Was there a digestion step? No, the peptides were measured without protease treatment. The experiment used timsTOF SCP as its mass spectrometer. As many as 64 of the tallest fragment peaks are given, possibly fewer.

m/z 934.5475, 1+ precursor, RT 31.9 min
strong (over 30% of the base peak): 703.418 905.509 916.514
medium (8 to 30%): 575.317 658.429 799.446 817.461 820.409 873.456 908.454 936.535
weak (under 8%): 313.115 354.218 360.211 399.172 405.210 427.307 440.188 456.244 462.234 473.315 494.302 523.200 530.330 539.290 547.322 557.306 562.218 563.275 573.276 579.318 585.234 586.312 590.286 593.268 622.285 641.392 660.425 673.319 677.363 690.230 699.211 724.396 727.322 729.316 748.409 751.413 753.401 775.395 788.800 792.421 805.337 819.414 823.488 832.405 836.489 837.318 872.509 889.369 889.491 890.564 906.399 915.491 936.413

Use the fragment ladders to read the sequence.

Converting the precursor at m/z 934.5475 (1+) to neutral mass gives 933.540 Da.

From the C-terminus, the y series, with water plus one proton (19.018) as its origin:
y? 473.315: +454.297 = a gap, left open
y? 530.330: +57.015 = G
y? 658.429: +128.099 = K
Gap between the last y ion and the whole peptide (MH+): 276.12 = a gap that fits E + F (order open)

b series, read from the N-terminus, beginning at a proton (1.007):
b? 405.210: +404.203 = a gap, left open
b? 462.234: +57.024 = G
b? 575.317: +113.083 = L/I
b? 703.418: +128.101 = K
b? 817.461: +114.043 = N
Going from the last b ion to the whole peptide (MH+ minus water): 99.08 = V

That gives (276.12 Da)KGLKNV; these steps do not settle the rest. L = Leu or Ile.

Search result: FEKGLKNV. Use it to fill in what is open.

The gap of 276.12 is FE, calculated 276.111.
The peptide's calculated mass is 933.528 Da.

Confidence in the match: 0.99
Peak labels:
| m/z | ion |
|---|---|
| 703.418 | b6 |
| 916.514 | precursor-H2O |
| 658.429 | y6 |
| 575.317 | b5 |
| 799.446 | b7-H2O |
| 817.461 | b7 |
| 462.234 | b4 |
| 405.210 | b3 |
| 530.330 | y5 |
| 473.315 | y4 |
| 557.306 | b5-H2O |
| 641.392 | y6-NH3 |
| 547.322 | a5 |
| 427.307 | internal-KGLK |